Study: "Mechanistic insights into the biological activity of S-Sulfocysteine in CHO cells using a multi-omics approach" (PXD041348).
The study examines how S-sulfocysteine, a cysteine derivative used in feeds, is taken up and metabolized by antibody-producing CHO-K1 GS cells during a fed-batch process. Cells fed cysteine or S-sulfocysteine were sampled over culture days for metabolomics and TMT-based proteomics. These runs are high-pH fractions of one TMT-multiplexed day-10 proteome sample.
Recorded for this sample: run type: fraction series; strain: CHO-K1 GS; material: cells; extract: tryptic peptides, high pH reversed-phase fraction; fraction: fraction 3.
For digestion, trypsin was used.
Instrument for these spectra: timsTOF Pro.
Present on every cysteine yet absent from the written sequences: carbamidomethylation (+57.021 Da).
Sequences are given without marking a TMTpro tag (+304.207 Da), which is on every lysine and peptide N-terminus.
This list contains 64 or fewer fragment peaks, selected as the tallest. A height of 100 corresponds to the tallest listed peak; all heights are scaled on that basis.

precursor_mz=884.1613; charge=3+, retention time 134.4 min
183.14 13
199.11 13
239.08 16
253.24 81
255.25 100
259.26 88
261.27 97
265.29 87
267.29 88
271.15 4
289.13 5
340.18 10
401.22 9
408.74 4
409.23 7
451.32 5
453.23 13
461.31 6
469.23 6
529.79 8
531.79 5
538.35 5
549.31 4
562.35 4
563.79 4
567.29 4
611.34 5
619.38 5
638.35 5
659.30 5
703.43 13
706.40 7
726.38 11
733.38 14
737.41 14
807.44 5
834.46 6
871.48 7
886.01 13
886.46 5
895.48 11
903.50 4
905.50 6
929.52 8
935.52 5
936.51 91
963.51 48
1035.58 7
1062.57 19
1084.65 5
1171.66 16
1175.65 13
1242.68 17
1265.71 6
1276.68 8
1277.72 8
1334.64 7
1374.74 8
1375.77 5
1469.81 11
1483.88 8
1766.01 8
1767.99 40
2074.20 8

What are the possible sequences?
GVTGSQEVITPEIVPLDCK (firm)

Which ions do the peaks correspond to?
- 340.18: int PEI
- 451.32: y1+
- 461.31: b2+
- 562.35: b3+
- 611.34: y2+
- 619.38: b4+
- 706.40: b5+
- 726.38: y3+
- 834.46: b6+
- 936.51: y5+
- 963.51: b7+
- 1035.58: y6+
- 1062.57: b8+
- 1175.65: b9+
- 1277.72: y8+
- 1374.74: y9+

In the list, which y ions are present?
y1, y2, y3, y5, y6, y8 and y9.

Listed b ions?
b2, b3, b4, b5, b6, b7, b8 and b9.

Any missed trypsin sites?
No, none.

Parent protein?
A-kinase anchor protein 13 (H671_3g9317, A0A061I9C6), residues 1142 to 1160; number of other genes with the same peptide: 4.